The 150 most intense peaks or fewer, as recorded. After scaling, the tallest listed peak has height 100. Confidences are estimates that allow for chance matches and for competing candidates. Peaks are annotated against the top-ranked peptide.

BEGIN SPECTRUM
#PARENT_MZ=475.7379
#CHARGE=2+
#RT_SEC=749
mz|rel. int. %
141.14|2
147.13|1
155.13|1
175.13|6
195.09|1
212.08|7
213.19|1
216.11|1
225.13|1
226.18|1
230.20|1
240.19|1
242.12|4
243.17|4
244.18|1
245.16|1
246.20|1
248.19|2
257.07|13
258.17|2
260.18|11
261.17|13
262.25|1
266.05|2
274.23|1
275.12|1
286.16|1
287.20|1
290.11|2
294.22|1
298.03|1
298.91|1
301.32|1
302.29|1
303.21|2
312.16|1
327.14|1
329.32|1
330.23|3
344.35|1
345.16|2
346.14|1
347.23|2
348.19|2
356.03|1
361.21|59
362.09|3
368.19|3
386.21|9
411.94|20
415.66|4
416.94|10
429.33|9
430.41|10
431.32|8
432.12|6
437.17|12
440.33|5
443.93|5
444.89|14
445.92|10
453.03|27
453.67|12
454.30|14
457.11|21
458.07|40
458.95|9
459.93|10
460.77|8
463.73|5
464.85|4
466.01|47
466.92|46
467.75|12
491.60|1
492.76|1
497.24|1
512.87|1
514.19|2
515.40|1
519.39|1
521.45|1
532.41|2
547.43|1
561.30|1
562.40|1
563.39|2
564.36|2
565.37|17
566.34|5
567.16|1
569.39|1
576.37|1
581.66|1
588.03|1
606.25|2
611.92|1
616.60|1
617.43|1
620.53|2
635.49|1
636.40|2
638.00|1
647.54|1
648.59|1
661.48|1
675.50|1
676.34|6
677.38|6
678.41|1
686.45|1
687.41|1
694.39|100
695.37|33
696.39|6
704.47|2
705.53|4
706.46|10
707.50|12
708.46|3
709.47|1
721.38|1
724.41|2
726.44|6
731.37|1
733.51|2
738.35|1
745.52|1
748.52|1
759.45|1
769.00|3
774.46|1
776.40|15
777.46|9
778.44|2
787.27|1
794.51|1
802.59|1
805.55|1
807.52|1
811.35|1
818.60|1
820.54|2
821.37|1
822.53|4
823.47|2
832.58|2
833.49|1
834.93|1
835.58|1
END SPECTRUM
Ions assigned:
* 175.13 = y1
* 257.07 = b2
* 368.19 = b3-H2O
* 386.21 = b3
* 411.94 = y6 2+
* 437.17 = y3
* 565.37 = y4
* 566.34 = y4 isotope
* 676.34 = y5-H2O
* 694.39 = y5
* 695.37 = y5 isotope
* 776.40 = b6
* 777.46 = b6 isotope
* 822.53 = y6
* 823.47 = y6 isotope
Peptide matches:
1) (+57.02)-AKEQFDR: low
2) AK(+57.02)EQFDR: very low

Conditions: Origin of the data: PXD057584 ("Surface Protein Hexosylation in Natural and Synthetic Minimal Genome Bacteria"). The study covers Mycoplasmoides genitalium G37 and Mycoplasma mycoides subsp. capri str. GM12. The sample: strain: JCVI-Syn3A; material: membrane-enriched cell fraction; genotype: synthetic minimal genome; medium: SP4 medium with 3 mg/mL maltose; time: stationary phase; extract: trypsin/Lys-C digest, C18 cleanup. Digestion: trypsin. The data come from LTQ Orbitrap Velos Pro. The fragment scans are low resolution (about ±0.5 m/z).